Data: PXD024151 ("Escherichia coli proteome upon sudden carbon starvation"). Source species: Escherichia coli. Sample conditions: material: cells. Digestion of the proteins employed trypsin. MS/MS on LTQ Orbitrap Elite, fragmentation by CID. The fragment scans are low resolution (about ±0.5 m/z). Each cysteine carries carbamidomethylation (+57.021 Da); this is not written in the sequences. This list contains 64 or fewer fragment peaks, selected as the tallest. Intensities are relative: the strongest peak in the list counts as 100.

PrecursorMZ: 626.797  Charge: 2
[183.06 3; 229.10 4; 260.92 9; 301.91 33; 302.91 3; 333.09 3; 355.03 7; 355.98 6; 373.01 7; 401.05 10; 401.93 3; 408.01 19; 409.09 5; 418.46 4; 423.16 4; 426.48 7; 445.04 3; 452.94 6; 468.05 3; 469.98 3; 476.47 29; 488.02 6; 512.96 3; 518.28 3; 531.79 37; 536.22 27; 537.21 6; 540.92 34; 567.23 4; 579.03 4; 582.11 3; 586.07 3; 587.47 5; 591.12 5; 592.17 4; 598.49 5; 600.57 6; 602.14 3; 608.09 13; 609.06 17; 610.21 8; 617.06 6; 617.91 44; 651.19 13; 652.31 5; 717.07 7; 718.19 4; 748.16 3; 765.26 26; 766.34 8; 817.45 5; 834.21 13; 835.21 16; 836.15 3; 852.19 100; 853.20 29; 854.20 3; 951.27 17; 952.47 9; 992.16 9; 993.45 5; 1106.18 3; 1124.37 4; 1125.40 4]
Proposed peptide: GDEVSNDKFGGK
ID confidence: almost certain
Other possibilities: none in contention
Modifications: none; Matched intensity: 77%; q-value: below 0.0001; Protein match: Putative lipoprotein AcfD homolog (yghJ, P0CK95); Location: 1421-1432; Measured neutral mass: 1251.579 Da; Order taken from the database: G1-D2
Peak assignments: y(3) 260.92, b(3) 301.91, a(4) 373.01, b(4) 401.05, b(4) isotope 401.93, y(4) 408.01, y(4) isotope 409.09, b(5)-H2O 469.98, y(9)(2+) 476.47, b(5) 488.02, y(10)-H2O(2+) 531.79, y(5) 536.22, y(5) isotope 537.21, y(10)(2+) 540.92, b(6) 602.14, parent-H2O(2+) 617.91, y(6) 651.19, y(6) isotope 652.31, b(7) 717.07, b(7) isotope 718.19, y(7)-NH3 748.16, y(7) 765.26, y(7) isotope 766.34, y(8)-H2O 834.21, y(8)-NH3 835.21, y(8)-NH3 isotope 836.15, y(8) 852.19, y(8) isotope 853.20, y(9) 951.27, y(9) isotope 952.47, b(9) 992.16, b(11) 1106.18